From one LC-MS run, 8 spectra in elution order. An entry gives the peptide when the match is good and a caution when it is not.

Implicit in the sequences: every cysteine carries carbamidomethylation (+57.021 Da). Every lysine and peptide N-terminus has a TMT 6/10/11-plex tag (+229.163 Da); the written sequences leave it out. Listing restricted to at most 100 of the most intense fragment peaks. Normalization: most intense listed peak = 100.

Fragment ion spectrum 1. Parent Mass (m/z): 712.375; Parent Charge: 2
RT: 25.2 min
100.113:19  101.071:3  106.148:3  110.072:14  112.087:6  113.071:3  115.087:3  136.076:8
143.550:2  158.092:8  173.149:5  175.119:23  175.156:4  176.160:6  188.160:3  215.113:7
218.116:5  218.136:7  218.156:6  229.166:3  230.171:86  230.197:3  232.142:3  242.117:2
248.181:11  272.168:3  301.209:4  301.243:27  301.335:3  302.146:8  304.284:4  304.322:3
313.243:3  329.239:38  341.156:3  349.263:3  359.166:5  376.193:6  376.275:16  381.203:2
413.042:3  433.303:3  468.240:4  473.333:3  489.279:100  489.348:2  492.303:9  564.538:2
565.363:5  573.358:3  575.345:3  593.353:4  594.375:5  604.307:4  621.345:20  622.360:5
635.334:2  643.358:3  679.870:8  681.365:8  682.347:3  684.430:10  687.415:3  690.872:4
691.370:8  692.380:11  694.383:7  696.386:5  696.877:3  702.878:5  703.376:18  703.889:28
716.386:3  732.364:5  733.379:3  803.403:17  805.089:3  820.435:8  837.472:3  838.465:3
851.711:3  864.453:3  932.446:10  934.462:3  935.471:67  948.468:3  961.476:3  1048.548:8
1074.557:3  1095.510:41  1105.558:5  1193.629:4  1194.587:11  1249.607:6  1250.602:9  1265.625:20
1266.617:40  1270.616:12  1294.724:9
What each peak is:
mz,ion
175.119,y1+ +R
232.142,y2+ +G
376.193,y4+ +GS
489.279,y5+ +L
604.307,y6+ +D
732.364,y7+ +Q
803.403,y8+ +A
932.446,y9+ +E
1095.510,y10+ +Y
329.239,b1+ +V
492.303,b2+ +Y
621.345,b3+ +E
692.380,b4+ +A
820.435,b5+ +Q
935.471,b6+ +D
1048.548,b7+ +L
158.092,y1-NH3+
215.113,y2-NH3+
302.146,y3-NH3+
359.166,y4-NH3+
301.243,a1+
593.353,a3+
703.376,precursor-H2O++
101.071,imm(Q)
112.087,imm(R-NH3)
136.076,imm(Y)
230.171,intact tag
Sequences that fit: {"VYEAQDLGSGR": "confident, 99%"}

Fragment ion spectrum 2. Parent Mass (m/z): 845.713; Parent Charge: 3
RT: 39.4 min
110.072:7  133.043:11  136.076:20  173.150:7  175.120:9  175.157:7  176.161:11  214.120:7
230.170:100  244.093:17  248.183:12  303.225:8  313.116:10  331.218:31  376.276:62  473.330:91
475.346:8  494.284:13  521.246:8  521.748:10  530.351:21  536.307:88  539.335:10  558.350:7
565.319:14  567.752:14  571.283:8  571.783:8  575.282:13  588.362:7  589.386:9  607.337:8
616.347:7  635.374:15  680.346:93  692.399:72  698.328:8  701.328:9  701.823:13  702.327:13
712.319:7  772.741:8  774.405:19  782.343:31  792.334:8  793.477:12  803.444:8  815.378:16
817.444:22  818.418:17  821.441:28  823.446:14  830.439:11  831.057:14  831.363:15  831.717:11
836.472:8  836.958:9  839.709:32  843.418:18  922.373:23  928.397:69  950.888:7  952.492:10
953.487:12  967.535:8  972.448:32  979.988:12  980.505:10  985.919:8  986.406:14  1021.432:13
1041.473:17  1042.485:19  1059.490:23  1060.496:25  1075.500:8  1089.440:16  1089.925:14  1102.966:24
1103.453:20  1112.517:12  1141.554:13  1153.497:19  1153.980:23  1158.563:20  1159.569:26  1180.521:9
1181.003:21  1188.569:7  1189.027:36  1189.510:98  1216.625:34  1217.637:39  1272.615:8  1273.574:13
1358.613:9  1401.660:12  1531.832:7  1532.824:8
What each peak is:
mz,ion
376.276,y1+ +K
536.307,y2+ +C
635.374,y3+ +V
692.399,y4+ +G
821.441,y5+ +E
952.492,y6+ +M
1112.517,y7+ +C
782.343,y11++
928.397,y13++ +YE
985.919,y14++ +D
1021.432,y15++ +A
1102.966,y16++ +Y
331.218,b1+ +T
494.284,b2+ +Y
565.319,b3+ +A
680.346,b4+ +D
843.418,b5+ +Y
972.448,b6+ +E
1059.490,b7+ +S
1158.563,b8+ +V
1272.615,b9+ +N
803.444,y5-H2O+
1041.473,b7-H2O+
303.225,a1+
839.709,precursor-H2O+++
133.043,imm(C(cam))
136.076,imm(Y)
230.170,intact tag
1042.485,b7-H2O+ iso1
1060.496,b7+ iso1
1159.569,b8+ iso1
Sequences that fit: {"TYADYESVNECMEGVCK + a sodium ion in place of a proton (+21.982 Da) (site open)": "fairly confident, 90%"}

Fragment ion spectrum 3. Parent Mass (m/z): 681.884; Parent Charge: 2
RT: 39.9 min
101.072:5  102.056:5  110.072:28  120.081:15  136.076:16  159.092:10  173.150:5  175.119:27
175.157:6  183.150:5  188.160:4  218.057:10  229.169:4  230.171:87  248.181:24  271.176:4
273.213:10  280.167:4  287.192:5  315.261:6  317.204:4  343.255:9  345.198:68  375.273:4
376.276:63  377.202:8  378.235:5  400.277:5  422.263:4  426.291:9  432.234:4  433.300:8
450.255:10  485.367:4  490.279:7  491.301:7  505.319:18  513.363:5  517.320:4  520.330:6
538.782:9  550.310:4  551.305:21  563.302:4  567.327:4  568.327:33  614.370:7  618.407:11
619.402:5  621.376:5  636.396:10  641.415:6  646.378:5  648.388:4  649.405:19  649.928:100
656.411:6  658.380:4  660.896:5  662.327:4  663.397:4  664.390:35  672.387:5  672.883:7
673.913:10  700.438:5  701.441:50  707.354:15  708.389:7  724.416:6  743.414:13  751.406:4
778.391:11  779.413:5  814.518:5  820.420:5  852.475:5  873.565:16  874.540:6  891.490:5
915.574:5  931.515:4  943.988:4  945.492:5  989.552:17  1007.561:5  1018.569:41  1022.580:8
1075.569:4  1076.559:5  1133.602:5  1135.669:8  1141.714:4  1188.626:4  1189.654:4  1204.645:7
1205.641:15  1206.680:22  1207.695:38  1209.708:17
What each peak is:
mz,ion
175.119,y1+ +R
656.411,y6+
1018.569,y9+ +SFQ
345.198,b1+ +N[Deamidated]
432.234,b2+ +S
707.354,b4+ +FQ
1075.569,b8+
271.176,y2-NH3+
317.204,a1+
551.305,a3+
672.883,precursor-H2O++
101.072,imm(Q)
120.081,imm(F)
230.171,intact tag
Sequences that fit: {"N[Deamidated]SFQPISALR": "confident, 98%"}

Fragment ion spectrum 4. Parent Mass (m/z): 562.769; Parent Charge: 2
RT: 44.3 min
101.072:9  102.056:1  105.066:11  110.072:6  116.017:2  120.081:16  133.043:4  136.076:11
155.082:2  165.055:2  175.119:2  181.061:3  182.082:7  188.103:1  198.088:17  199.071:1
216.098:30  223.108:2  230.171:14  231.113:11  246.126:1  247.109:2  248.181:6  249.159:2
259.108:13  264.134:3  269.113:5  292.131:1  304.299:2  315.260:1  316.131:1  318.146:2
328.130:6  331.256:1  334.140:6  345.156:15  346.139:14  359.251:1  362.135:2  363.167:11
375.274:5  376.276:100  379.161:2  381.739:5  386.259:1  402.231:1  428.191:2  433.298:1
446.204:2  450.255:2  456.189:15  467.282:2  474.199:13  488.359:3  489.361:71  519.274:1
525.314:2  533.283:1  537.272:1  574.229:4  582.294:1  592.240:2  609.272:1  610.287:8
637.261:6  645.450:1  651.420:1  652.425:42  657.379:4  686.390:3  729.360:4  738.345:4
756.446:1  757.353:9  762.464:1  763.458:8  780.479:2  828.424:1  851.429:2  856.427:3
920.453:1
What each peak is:
mz,ion
182.082,y1+ +Y
269.113,y2+ +S
450.255,b2+ +GY
610.287,b3+ +C
757.353,b4+ +F
856.427,b5+ +V
582.294,a3+
729.360,a4+
828.424,a5+
120.081,imm(F)
133.043,imm(C(cam))
136.076,imm(Y)
230.171,intact tag
Sequences that fit: {"GYCFVSY": "tentative, 50%", "anything else": "tentative, 50%"}

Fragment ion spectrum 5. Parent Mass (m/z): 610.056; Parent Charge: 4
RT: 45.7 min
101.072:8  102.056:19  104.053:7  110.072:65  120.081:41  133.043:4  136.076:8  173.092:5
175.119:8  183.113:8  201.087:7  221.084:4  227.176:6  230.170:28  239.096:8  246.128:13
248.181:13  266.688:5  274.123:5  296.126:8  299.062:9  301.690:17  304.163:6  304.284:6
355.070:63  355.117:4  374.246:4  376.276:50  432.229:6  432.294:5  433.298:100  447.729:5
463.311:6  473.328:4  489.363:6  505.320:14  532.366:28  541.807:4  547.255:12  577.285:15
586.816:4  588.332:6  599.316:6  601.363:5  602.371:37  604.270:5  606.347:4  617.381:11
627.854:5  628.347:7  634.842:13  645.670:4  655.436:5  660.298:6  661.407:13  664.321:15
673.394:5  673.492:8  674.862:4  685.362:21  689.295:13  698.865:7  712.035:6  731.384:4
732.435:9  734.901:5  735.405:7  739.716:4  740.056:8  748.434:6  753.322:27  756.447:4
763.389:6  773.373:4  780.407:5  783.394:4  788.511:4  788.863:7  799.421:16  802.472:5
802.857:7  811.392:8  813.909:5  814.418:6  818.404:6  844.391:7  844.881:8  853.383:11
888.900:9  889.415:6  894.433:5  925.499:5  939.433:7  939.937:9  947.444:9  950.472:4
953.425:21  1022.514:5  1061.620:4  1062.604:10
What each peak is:
mz,ion
376.276,y1+ +K
433.298,y2+ +G
532.366,y3+ +V
266.688,y3++
661.407,y4+ +E
732.435,y5+ +A
599.316,y9++
634.842,y10++ +A
698.865,y11++ +Q
763.389,y12++ +E
813.909,y13++ +T
577.285,b3+ +MTD
664.321,b4+ +S
811.392,b5+ +F
894.433,b6-H2O+
783.394,a5+
101.072,imm(Q)
102.056,imm(E)
104.053,imm(M)
120.081,imm(F)
230.170,intact tag
Sequences that fit: {"MTDSFTEQADQVTAEVGK + a sodium ion in place of a proton (+21.982 Da) (site open)": "fairly confident, 90%"}

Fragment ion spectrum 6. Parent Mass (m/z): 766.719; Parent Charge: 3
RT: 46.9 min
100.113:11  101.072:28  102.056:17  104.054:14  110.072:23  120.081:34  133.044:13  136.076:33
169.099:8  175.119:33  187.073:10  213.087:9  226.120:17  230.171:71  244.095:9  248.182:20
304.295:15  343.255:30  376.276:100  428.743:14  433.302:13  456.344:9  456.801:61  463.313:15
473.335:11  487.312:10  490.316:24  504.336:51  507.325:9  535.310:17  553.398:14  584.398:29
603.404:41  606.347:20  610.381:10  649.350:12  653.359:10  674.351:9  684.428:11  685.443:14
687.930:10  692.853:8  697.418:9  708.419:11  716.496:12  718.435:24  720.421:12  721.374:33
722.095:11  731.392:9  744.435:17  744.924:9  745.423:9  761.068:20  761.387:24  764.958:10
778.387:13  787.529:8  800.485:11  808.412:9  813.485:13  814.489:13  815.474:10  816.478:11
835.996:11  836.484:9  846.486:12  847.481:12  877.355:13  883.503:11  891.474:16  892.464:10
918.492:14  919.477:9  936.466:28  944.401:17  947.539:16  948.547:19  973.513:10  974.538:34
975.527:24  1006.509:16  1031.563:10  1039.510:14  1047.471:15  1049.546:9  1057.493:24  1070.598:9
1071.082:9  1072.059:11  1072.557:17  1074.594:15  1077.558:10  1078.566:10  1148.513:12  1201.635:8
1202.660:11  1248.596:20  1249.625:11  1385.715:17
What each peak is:
mz,ion
175.119,y1+ +R
778.387,y6+
891.474,y7+ +L
1248.596,y11+
535.310,b3+ +SAF
606.347,b4+ +A
721.374,b5+ +D
808.412,b6+ +S
936.466,b7+ +Q
1049.546,b8+ +L
101.072,imm(Q)
102.056,imm(E)
104.054,imm(M)
120.081,imm(F)
230.171,intact tag
Sequences that fit: {"SAFADSQLGNADLEMTLER as its M+1 isotope": "fairly confident, 90%"}

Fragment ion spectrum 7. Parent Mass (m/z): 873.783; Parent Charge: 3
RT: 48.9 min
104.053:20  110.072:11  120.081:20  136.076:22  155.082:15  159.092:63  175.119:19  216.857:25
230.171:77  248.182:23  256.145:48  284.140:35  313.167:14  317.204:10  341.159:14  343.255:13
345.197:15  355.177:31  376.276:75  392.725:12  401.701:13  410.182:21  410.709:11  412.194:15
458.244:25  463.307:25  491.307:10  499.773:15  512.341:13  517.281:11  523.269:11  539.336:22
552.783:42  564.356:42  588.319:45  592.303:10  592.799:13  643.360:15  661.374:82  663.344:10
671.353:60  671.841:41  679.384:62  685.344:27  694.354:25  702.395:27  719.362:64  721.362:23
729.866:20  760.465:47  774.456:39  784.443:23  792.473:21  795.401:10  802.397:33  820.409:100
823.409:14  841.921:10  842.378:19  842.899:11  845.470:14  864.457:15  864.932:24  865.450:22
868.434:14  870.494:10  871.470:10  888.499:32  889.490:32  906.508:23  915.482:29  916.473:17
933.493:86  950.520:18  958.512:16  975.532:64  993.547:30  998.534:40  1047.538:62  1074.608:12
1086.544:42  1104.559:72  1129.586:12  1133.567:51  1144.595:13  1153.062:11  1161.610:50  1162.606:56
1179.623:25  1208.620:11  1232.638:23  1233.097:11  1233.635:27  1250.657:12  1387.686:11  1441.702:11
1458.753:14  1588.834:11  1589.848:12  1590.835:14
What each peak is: no ion series assigned
Sequences that fit: no peptide assigned

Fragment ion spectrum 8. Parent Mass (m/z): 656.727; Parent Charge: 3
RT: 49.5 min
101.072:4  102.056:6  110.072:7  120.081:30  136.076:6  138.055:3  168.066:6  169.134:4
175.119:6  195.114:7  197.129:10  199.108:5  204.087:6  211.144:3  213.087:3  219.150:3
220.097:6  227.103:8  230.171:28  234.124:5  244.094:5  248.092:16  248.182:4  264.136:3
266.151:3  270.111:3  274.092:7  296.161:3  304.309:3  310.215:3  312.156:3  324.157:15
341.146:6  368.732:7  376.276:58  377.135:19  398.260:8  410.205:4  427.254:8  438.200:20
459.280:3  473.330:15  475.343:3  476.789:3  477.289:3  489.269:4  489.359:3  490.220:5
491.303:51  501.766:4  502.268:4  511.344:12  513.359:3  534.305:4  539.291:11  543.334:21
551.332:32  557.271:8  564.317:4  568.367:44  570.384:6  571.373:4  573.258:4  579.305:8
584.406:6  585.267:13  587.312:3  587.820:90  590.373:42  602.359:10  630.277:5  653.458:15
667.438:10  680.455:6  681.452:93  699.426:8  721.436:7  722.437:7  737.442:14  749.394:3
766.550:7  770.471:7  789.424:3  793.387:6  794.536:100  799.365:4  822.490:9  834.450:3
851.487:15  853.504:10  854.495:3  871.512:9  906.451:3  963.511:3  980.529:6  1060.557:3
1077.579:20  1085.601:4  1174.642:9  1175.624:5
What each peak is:
mz,ion
376.276,y1+ +K
491.303,y2+ +D
590.373,y3+ +V
737.442,y4+ +F
851.487,y5+ +N
980.529,y6+ +E
1077.579,y7+ +P
539.291,y7++
1174.642,y8+ +P
587.820,y8++
398.260,b2+ +PA
511.344,b3+ +L
568.367,b4+ +G
681.452,b5+ +I
794.536,b6+ +L
834.450,y5-NH3+
1060.557,y7-NH3+
579.305,y8-NH3++
653.458,a5+
195.114,int PP
199.108,int PE-CO
211.144,int LP
227.103,int PE
244.094,int EN
324.157,int PPE
341.146,int PEN
438.200,int PPEN
585.267,int PPENF
102.056,imm(E)
120.081,imm(F)
230.171,intact tag
Sequences that fit: {"PALGILPPENFVDK": "confident, 99%"}

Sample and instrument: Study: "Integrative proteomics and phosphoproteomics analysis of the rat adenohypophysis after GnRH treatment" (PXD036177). The material is from Rattus norvegicus. Adenohypophysis lysed in 8 M urea, reduced, alkylated, trypsin digested, TMT labelled, high-pH reverse-phase fractionated, IMAC phosphopeptide enrichment; EASY-nLC 1200 nanoLC coupled to Q Exactive HF-X, DDA, MaxQuant. Sample conditions: material: adenohypophysis; multiplexed conditions: negative control and GnRH (gonadorelin) treated. Protease for the digest: trypsin. Fragment ions were generated by HCD.